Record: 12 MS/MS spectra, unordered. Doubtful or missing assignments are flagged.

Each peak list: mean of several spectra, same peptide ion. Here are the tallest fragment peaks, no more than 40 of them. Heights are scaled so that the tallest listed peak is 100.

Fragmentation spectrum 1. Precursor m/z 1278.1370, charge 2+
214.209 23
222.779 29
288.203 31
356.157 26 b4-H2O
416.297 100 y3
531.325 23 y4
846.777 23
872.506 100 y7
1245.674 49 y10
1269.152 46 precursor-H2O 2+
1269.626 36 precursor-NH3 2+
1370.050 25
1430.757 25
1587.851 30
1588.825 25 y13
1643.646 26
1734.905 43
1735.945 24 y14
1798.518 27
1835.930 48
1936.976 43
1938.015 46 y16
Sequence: NSTAMLTTFN(+0.98)EVNMKPIMDLRK
ID confidence: 65%
Runners-up: N(+0.98)STAMLTTFNEVNMKPIMDLRK, 15%; NSTAMLTTFNEVN(+0.98)MKPIMDLRK, 5%
The doubt is over which residue is modified.

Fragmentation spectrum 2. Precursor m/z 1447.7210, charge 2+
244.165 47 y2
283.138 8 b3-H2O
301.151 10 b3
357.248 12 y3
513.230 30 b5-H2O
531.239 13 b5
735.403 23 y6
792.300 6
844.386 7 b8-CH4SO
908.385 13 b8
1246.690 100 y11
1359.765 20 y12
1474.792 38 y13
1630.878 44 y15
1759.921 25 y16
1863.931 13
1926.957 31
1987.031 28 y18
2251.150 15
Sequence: NSVETMM(+15.99)VNLEGVDIPLGMISQYLPK
ID confidence: 55%
Runners-up: NSVETM(+15.99)MVNLEGVDIPLGMISQYLPK, 35%
The doubt is over which residue is modified.

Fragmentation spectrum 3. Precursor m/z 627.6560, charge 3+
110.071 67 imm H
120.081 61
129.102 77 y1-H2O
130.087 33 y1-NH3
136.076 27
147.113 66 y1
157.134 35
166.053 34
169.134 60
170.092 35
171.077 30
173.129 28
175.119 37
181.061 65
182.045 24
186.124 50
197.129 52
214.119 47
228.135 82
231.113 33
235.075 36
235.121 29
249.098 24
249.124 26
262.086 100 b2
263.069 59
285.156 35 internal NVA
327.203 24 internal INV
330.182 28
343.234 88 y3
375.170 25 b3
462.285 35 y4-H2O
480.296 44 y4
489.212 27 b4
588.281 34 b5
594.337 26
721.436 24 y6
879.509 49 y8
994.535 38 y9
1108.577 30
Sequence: NM(+15.99)INVALN(+0.98)N(+0.98)GTLQHPVK
ID confidence: 70%
Runners-up: NM(+15.99)IN(+0.98)VALNN(+0.98)GTLQHPVK, 20%; N(+0.98)M(+15.99)INVALNN(+0.98)GTLQHPVK, 5%
The doubt is over which residue is modified.

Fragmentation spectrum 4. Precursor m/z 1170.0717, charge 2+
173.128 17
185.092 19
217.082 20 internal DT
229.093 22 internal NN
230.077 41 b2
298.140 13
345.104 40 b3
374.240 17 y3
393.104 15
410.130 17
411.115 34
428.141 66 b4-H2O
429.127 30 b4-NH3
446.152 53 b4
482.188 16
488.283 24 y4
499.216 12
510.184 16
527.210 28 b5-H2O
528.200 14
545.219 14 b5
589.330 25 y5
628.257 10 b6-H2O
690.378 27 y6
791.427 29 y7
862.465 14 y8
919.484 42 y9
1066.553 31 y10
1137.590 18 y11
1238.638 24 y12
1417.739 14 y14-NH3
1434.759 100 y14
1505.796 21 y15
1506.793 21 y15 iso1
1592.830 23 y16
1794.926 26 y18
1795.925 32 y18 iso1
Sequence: N(+0.98)NDTVTTSAPVTAFGATTTNNIK
ID confidence: 55%
Runners-up: NN(+0.98)DTVTTSAPVTAFGATTTNNIK, 40%
The doubt is over which residue is modified.

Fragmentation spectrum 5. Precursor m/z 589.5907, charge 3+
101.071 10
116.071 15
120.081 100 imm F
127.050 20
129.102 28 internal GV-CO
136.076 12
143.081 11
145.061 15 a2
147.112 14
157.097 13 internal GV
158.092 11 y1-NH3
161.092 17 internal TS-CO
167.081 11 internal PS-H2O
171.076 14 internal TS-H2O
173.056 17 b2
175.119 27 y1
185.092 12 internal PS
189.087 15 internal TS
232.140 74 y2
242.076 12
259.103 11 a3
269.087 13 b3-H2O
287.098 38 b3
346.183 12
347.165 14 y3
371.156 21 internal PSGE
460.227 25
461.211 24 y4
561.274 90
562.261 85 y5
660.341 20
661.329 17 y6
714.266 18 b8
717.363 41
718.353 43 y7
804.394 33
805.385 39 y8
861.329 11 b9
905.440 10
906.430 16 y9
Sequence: N(+0.98)GNPSGEGFTSGVTNN(+0.98)GR
ID confidence: 90%
Runners-up: none

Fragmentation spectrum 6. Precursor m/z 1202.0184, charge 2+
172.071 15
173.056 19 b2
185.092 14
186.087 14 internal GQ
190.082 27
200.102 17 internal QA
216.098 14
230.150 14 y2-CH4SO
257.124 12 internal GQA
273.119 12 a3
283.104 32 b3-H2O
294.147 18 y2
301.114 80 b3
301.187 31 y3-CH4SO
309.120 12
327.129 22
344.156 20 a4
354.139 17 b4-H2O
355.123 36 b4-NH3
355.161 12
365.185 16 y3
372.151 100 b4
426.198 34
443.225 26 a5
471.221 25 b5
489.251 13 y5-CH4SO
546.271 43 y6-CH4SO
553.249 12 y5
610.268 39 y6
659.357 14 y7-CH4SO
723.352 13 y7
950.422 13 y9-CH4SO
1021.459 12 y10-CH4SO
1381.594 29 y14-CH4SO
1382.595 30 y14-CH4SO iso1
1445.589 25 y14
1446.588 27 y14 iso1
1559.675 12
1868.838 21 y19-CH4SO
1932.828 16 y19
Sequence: N(+0.98)GQAVGTN(+0.98)TIGSSEAC(+57.02)MLGGMAM(+15.99)K
ID confidence: 90%
Runners-up: none

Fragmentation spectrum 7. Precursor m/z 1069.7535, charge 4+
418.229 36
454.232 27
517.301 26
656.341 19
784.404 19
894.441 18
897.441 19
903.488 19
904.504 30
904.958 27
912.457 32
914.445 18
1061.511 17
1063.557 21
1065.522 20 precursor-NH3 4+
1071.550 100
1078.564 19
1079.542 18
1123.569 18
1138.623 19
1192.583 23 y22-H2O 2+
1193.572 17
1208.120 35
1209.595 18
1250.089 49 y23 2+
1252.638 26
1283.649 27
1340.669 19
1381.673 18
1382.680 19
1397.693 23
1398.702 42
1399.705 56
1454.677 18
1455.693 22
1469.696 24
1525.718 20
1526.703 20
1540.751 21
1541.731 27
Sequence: NASLGEMITNLSGM(+15.99)GVSVPN(+0.98)GFATTADAFNQFLDQSGVNQR
ID confidence: 40%
Runners-up: NASLGEMITNLSGM(+15.99)GVSVPNGFATTADAFN(+0.98)QFLDQSGVNQR, 10%; something unlisted, 50%
The doubt is over which residue is modified.

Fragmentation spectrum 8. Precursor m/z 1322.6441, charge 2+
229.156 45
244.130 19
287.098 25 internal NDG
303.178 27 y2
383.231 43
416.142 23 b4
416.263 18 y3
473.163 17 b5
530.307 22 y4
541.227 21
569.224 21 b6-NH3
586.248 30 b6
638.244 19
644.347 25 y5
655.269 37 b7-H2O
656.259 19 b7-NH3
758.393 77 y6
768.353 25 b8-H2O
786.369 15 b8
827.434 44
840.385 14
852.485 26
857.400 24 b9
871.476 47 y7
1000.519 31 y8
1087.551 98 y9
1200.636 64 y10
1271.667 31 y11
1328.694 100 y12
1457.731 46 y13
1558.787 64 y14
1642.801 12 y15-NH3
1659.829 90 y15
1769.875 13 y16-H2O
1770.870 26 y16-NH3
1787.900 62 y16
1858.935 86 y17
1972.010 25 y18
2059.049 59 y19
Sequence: N(+0.98)ANDGISLAQTTEGALSEINNNLQR
ID confidence: 55%
Runners-up: NAN(+0.98)DGISLAQTTEGALSEINNNLQR, 40%
The doubt is over which residue is modified.

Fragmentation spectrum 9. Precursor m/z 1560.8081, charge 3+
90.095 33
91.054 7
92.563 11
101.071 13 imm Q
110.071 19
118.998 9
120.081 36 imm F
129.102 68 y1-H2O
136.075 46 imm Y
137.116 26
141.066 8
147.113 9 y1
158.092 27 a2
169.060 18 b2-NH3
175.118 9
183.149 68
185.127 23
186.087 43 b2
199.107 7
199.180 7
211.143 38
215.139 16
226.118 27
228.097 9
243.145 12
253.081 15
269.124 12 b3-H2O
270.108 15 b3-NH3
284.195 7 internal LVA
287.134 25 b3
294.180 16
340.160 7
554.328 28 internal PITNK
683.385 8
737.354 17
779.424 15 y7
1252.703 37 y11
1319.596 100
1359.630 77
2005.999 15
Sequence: NATPITNKFTNTSGFANKTQDVLLVAQYQFDFGLRPSIAYTK
ID confidence: 60%
Runners-up: something unlisted, 40%

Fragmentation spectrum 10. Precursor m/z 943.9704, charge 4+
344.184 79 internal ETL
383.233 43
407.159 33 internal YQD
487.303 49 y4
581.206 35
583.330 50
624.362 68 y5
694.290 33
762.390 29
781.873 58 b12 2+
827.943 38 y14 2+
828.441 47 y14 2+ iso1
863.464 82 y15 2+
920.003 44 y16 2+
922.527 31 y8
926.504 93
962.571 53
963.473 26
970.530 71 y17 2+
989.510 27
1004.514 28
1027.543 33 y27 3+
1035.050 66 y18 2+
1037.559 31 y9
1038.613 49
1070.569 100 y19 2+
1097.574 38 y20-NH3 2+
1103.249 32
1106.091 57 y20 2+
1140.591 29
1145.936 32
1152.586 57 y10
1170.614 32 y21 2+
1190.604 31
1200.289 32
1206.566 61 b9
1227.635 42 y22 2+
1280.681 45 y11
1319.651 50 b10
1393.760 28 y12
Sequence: (+42.01)-MYQDLIRN(+0.98)ELNEAAETLANFLKDDANIHAIQR
ID confidence: 60%
Runners-up: (+42.01)-MYQ(+0.98)DLIRNELNEAAETLANFLKDDANIHAIQR, 40%
The doubt is over which residue is modified.

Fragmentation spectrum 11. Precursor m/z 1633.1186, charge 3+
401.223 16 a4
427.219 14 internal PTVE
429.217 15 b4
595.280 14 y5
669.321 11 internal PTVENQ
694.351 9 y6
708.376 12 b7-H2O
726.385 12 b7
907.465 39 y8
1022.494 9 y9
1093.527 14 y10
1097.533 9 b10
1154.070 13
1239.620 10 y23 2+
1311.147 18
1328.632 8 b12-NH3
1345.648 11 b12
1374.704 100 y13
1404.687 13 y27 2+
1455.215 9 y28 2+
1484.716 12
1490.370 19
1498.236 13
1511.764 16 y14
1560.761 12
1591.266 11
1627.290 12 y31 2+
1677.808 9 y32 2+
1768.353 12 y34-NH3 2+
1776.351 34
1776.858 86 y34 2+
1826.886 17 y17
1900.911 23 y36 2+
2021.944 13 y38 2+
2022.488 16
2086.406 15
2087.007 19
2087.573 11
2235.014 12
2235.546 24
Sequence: MSPLPTVENQFTPTTAWSTSVGSGIGNFYSN(+0.98)LHPALADNVVYAADR
ID confidence: 75%
Runners-up: MSPLPTVENQFTPTTAWSTSVGSGIGN(+0.98)FYSNLHPALADNVVYAADR, 15%
The doubt is over which residue is modified.

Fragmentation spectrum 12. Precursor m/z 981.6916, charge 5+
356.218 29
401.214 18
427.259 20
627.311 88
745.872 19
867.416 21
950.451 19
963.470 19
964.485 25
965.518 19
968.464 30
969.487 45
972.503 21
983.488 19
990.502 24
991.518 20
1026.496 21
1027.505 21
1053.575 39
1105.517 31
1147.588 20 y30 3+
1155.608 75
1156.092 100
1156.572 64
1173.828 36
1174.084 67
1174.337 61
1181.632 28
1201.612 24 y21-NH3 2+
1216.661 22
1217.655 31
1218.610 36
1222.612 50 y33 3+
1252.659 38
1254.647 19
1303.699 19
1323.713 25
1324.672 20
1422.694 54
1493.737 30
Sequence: NVAQEYLNGHIPGAVFFDIEALSDHTSPLPHMLPRPETFAVAM(+15.99)R
ID confidence: 30%
Runners-up: NVAQEYLNGHIPGAVFFDIEALSDHTSPLPHM(+15.99)LPRPETFAVAMR, 30%; something unlisted, 40%
The doubt is over which residue is modified.

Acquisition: The sample was sourced from Escherichia coli. MS/MS fragmentation: HCD.